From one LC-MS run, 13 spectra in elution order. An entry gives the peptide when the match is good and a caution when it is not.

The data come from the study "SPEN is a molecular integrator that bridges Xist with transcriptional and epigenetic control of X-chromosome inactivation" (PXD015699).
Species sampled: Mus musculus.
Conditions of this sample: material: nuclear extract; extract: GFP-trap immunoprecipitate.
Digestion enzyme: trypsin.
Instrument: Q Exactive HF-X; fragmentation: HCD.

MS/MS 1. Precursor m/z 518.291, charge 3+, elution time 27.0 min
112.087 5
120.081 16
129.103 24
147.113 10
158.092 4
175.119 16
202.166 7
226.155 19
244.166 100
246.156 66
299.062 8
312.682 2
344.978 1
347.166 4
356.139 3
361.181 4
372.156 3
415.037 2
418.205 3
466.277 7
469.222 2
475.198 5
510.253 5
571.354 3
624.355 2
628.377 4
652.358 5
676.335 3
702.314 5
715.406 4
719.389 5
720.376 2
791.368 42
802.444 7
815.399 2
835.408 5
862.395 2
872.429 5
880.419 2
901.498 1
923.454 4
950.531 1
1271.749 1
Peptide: ARHTSVVSSGPSVLR
P(correct): 90%
Close rivals: none found
Molecular formula: C65H113N23O21; Intensity explained: 12%; Cleavages seen: 6 of 14; Organism: Mus musculus
Fragment ions:
| m/z | ion |
|---|---|
| 175.119 | y1 |
| 802.444 | y8 |
| 112.087 | R-17 immonium |
| 652.358 | b6 |
| 158.092 | y1-17 |
| 715.406 | y7 |
| 628.377 | y6 |
| 571.354 | y5 |
| 624.355 | a6 |
| 901.498 | y9 |

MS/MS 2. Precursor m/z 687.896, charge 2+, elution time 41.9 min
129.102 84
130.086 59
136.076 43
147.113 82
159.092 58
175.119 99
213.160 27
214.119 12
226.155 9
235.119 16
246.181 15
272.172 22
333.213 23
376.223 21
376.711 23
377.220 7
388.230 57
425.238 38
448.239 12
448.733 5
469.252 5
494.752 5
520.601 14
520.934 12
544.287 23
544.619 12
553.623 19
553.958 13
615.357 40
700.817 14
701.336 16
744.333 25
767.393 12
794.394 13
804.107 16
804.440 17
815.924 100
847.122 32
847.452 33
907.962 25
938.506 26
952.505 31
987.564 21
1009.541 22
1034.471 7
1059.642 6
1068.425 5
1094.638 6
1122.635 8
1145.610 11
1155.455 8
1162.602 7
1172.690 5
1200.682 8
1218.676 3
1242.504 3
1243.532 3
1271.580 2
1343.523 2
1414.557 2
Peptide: LVYILNRDAAAR
P(correct): 90%
Close rivals: none found
Molecular formula: C61H103N19O17; Intensity explained: 22%; Cleavages seen: 4 of 11; Organism: Mus musculus
Fragment ions:
| m/z | ion |
|---|---|
| 175.119 | y1 |
| 388.230 | y4 |
| 136.076 | Y immonium |
| 213.160 | b2 |
| 376.223 | b3 |
| 987.564 | b8 |
| 214.119 | int(AAA) |
| 1145.610 | y10-17 |
| 1200.682 | b11 |

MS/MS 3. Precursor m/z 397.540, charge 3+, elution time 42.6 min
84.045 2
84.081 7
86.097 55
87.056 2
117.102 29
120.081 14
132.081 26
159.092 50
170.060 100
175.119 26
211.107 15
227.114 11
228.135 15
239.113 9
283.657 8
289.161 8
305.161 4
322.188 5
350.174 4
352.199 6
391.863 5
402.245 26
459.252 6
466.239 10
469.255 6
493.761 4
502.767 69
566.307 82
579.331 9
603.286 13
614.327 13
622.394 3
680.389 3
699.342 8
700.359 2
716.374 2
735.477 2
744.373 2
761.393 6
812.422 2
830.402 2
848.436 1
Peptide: WSRFPDLNR
P(correct): 99%
Close rivals: none found
Molecular formula: C54H79N17O14; Intensity explained: 45%; Cleavages seen: 7 of 8; Organism: Mus musculus
Fragment ions:
| m/z | ion |
|---|---|
| 502.767 | y8^2+ |
| 86.097 | L/I immonium |
| 159.092 | W immonium |
| 402.245 | y3 |
| 175.119 | y1 |
| 228.135 | int(LN) |
| 120.081 | F immonium |
| 614.327 | y5 |
| 289.161 | y2 |
| 761.393 | y6 |
| 459.252 | y7^2+ |
| 391.863 | parent-17^3+ |
| 493.761 | y8-18^2+ |
| 87.056 | N immonium |
| 744.373 | y6-17 |

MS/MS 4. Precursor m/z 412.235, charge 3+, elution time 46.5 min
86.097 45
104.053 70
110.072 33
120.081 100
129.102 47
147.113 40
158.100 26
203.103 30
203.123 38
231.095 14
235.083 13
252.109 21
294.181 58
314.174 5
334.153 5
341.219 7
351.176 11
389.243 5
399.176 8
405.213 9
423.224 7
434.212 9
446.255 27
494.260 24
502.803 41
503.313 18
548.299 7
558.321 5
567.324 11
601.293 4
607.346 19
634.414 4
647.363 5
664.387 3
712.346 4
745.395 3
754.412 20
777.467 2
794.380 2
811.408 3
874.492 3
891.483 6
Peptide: TEINLVSFRR
P(correct): 99%
Close rivals: none found
Molecular formula: C54H91N17O16; Intensity explained: 38%; Cleavages seen: 5 of 9
Fragment ions:
| m/z | ion |
|---|---|
| 120.081 | F immonium |
| 86.097 | L/I immonium |
| 502.803 | y8^2+ |
| 203.103 | a2 |
| 446.255 | y7^2+ |
| 231.095 | b2 |
| 567.324 | y9^2+ |
| 341.219 | int(INL) |
| 548.299 | y4-17 |
| 647.363 | y5-17 |
| 558.321 | y9-18^2+ |
| 389.243 | y6^2+ |
| 664.387 | y5 |
| 874.492 | y7-17 |
| 777.467 | y6 |
Probably mixed in: MVNHFIAEFK, charge 3, m/z 412.55; its peaks: y1 147.113, y2 294.181, y3 423.224, y4 494.260, y5 607.346, y6 754.412

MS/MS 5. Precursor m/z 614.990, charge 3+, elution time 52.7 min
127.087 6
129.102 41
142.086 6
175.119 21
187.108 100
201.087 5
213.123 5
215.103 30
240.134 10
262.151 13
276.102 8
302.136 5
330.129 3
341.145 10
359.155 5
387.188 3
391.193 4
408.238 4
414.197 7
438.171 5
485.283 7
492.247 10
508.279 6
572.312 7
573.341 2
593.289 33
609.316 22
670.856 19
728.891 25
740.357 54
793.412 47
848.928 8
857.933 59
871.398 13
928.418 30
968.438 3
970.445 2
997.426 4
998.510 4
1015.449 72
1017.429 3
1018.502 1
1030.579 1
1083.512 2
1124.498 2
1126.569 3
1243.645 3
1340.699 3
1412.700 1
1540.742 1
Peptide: KEEAEIQAELERLER
P(correct): 99%
Close rivals: none found
Molecular formula: C77H131N23O29; Intensity explained: 29%; Cleavages seen: 8 of 14
Fragment ions:
| m/z | ion |
|---|---|
| 857.933 | y14^2+ |
| 793.412 | y13^2+ |
| 728.891 | y12^2+ |
| 609.316 | parent-17^3+ |
| 175.119 | y1 |
| 240.134 | b2-18 |
| 848.928 | y14-18^2+ |
| 572.312 | y9^2+ |
| 508.279 | y8^2+ |
| 408.238 | y6^2+ |
| 330.129 | int(EEA) |
| 387.188 | b3 |
| 573.341 | y4 |
Probably mixed in: DVSGMFTTESR, charge 2, m/z 615.28; its peaks: b2 215.103, y2 262.151, b3 302.136, b4 359.155, y3 391.193, y5 593.289, y6 740.357, y7 871.398, y8 928.418, y9 1015.449

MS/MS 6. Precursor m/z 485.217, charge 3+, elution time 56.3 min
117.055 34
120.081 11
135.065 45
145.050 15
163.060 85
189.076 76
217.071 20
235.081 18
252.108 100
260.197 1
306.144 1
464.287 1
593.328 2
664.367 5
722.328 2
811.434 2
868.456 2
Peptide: NSSDQSLTEMWR
P(correct): 60%
Close rivals: none found
Fragment ions:
| m/z | ion |
|---|---|
| 722.328 | y5 |

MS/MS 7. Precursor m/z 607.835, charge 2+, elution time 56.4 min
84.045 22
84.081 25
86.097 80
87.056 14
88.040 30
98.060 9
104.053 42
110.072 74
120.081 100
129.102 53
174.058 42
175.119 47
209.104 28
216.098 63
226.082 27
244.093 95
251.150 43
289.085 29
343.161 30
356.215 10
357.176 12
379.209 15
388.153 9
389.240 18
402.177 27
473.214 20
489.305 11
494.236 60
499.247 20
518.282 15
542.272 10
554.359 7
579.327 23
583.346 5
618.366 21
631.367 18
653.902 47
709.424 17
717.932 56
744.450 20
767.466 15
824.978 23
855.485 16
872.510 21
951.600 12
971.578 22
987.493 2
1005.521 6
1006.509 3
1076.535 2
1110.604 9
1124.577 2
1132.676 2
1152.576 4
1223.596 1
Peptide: NEVQLLEIEK
P(correct): 99%
Close rivals: none found
Molecular formula: C53H91N13O19; Intensity explained: 39%; Cleavages seen: 6 of 9; Organism: Mus musculus
Fragment ions:
| m/z | ion |
|---|---|
| 244.093 | b2 |
| 86.097 | L/I immonium |
| 216.098 | a2 |
| 129.102 | y1-18 |
| 343.161 | b3 |
| 226.082 | b2-18 |
| 84.081 | K-17 immonium |
| 84.045 | E-18 immonium |
| 971.578 | y8 |
| 872.510 | y7 |
| 744.450 | y6 |
| 389.240 | y3 |
| 631.367 | y5 |
| 855.485 | y7-17 |
| 518.282 | y4 |
| 87.056 | a1 |
| 357.176 | int(EVQ) |
| 356.215 | int(LLE) |

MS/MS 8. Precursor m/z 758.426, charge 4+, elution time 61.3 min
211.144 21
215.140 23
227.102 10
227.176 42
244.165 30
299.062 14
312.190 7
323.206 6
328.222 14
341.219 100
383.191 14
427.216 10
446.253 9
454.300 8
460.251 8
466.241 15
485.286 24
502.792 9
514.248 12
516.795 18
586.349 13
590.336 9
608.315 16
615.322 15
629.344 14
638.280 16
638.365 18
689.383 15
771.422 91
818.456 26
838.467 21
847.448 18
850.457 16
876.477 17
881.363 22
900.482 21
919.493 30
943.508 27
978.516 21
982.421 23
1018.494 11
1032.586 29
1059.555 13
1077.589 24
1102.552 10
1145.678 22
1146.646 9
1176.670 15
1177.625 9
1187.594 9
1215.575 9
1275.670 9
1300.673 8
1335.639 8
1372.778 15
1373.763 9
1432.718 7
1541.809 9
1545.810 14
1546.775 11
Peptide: IITPLNKDHIPITDSPVVVQQHMLPPK
P(correct): 99%
Close rivals: none found
Molecular formula: C138H228N36O38S; Intensity explained: 49%; Cleavages seen: 13 of 26; Organism: Mus musculus
Fragment ions:
| m/z | ion |
|---|---|
| 341.219 | y3 |
| 227.176 | b2 |
| 919.493 | b17-17^2+ |
| 244.165 | y2 |
| 1032.586 | b9 |
| 943.508 | y17^2+ |
| 1077.589 | y9 |
| 215.140 | int(IT) |
| 1145.678 | b10 |
| 211.144 | int(PL) |
| 978.516 | y8 |
| 638.365 | y11^2+ |
| 516.795 | b9^2+ |
| 850.457 | y7 |
| 1372.778 | y12 |
| 1176.670 | y10 |
| 328.222 | b3 |
| 629.344 | y17^3+ |
| 514.248 | int(PITDS) |
| 427.216 | int(PITD) |
| 1146.646 | b21-17^2+ |
| 454.300 | y4 |
| 312.190 | int(ITP) |
| 323.206 | y3-18 |

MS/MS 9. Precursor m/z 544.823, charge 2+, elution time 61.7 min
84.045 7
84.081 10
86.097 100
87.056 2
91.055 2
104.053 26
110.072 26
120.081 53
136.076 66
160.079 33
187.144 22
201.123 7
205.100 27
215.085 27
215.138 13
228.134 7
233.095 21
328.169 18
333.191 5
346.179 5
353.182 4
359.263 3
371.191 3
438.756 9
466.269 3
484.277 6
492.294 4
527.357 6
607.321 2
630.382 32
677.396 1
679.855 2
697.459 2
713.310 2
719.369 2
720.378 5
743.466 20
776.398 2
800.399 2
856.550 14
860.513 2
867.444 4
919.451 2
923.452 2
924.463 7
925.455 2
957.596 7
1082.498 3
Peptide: MTLISPSVLK
P(correct): 99%
Close rivals: none found
Molecular formula: C49H89N11O14S; Intensity explained: 57%; Cleavages seen: 5 of 9; Organism: Mus musculus
Fragment ions:
| m/z | ion |
|---|---|
| 86.097 | L/I immonium |
| 630.382 | y6 |
| 215.085 | b2-18 |
| 205.100 | a2 |
| 104.053 | M immonium |
| 187.144 | int(TL-28) |
| 233.095 | b2 |
| 743.466 | y7 |
| 328.169 | b3-18 |
| 856.550 | y8 |
| 215.138 | int(TL) |
| 84.081 | K-17 immonium |
| 957.596 | y9 |
| 201.123 | int(IS) |
| 346.179 | b3 |
| 359.263 | y3 |
| 371.191 | int(SPSV) |

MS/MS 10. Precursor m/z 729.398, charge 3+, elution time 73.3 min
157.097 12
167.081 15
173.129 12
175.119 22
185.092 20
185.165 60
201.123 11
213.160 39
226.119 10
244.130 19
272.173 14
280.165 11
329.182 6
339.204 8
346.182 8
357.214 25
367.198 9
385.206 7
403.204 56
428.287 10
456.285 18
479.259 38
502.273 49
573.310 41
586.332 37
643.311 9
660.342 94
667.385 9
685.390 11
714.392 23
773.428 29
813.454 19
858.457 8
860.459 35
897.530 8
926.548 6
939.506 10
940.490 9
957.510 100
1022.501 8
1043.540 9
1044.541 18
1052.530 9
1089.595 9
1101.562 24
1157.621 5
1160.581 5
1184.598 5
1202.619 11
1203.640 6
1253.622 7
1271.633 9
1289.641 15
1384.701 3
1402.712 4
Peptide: LVSGVLGSALSTGSPSLSAVGNGR
P(correct): 99%
Close rivals: none found
Molecular formula: C92H160N28O33; Intensity explained: 80%; Cleavages seen: 16 of 23; Organism: Mus musculus
Fragment ions:
| m/z | ion |
|---|---|
| 957.510 | y10 |
| 660.342 | y7 |
| 185.165 | a2 |
| 403.204 | y4 |
| 502.273 | y5 |
| 573.310 | y6 |
| 213.160 | b2 |
| 479.259 | y10^2+ |
| 860.459 | y9 |
| 773.428 | y8 |
| 357.214 | b4 |
| 1101.562 | y12 |
| 175.119 | y1 |
| 185.092 | int(SP) |
| 244.130 | int(VSG) |
| 456.285 | b5 |
| 1044.541 | y11 |
| 1289.641 | y14 |
| 167.081 | int(SP-18) |
| 157.097 | int(GV) |
| 173.129 | int(LS-28) |
| 1202.619 | y13 |
| 201.123 | int(LS) |
| 226.119 | int(VSG-18) |
| 428.287 | a5 |
| 939.506 | y10-18 |
| 1271.633 | y14-18 |
| 643.311 | y7-17 |
| 940.490 | y10-17 |
| 346.182 | y3 |
| 339.204 | b4-18 |
| 385.206 | int(SPSL) |
| 329.182 | int(LGSA) |
| 1184.598 | y13-18 |

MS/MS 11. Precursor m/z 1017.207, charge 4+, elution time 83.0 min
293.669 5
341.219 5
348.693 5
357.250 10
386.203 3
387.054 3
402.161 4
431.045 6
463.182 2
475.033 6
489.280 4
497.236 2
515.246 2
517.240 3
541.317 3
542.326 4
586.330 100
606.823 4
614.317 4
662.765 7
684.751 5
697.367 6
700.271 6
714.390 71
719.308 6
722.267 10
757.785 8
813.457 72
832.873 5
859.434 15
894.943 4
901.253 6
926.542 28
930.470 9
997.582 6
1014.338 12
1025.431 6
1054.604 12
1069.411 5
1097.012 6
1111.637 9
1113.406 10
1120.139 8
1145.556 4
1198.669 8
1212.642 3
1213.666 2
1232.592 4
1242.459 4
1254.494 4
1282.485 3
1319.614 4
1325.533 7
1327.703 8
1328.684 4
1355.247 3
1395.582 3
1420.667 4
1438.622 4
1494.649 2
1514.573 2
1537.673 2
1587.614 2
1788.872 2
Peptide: DSPYYQGFESYYSPGYAQSSPGTLTSSSQAGMEGQPLK
P(correct): 90%
Close rivals: none found
Molecular formula: C179H257N43O64S; Intensity explained: 12%; Cleavages seen: 11 of 37; Organism: Mus musculus
Fragment ions:
| m/z | ion |
|---|---|
| 859.434 | y8 |
| 357.250 | y3 |
| 930.470 | y9 |
| 1069.411 | b9-18 |
| 542.326 | y5 |
| 1319.614 | y13 |
| 894.943 | y18^2+ |
| 1420.667 | y14 |
| 1145.556 | y11 |
| 1232.592 | y12 |
| 1788.872 | y18 |
| 463.182 | b4 |
| 1587.614 | b13 |

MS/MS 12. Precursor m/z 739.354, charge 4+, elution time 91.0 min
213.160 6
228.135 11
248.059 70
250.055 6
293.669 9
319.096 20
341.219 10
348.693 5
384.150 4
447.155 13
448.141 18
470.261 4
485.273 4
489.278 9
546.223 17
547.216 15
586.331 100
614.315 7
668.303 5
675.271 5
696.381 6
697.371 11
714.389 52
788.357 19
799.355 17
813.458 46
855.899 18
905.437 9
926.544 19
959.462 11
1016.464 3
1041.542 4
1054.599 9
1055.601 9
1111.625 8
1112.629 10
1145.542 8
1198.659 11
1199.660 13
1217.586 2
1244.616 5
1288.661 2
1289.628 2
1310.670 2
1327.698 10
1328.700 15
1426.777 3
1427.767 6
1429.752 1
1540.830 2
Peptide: GSEVMREVAWVIFDEIHYMRDSER
P(correct): 60%
Close rivals: none found
Fragment ions:
| m/z | ion |
|---|---|
| 855.899 | y13^2+ |
| 799.355 | y12^2+ |
| 959.462 | b9 |
| 905.437 | y14^2+ |
| 1145.542 | b10 |
| 668.303 | y10^2+ |
| 1244.616 | b11 |
| 1217.586 | y19-17^2+ |

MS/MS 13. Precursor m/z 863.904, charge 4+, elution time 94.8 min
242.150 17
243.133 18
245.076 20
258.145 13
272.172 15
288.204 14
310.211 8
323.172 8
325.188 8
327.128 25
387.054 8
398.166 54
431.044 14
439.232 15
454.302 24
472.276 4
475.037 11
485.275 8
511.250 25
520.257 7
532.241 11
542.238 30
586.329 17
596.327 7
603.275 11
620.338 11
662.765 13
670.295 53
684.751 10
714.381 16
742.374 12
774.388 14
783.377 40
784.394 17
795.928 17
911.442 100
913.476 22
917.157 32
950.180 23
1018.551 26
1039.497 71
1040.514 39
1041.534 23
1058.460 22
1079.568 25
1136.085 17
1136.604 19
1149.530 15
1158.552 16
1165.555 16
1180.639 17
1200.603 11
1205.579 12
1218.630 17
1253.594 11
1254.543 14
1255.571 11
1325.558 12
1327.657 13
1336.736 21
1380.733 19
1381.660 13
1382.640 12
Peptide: ISPTFADAYSNMGNTLKEMQDVQGALQCYTR
P(correct): 90%
Close rivals: none found
Molecular formula: C147H230N40O50S3; Intensity explained: 37%; Cleavages seen: 8 of 30; Organism: Mus musculus
Fragment ions:
| m/z | ion |
|---|---|
| 911.442 | y8 |
| 1039.497 | y9 |
| 670.295 | y5 |
| 783.377 | y6 |
| 1040.514 | y18-18^2+ |
| 542.238 | y4 |
| 511.250 | y9-18^2+ |
| 242.150 | int(GAL) |
| 1149.530 | b11-18 |
| 439.232 | y3 |
| 1381.660 | y12 |
| 1253.594 | y11 |
| 603.275 | int(PTFADA) |
| 532.241 | int(PTFAD) |
| 520.257 | y9^2+ |
| 472.276 | int(TLKE) |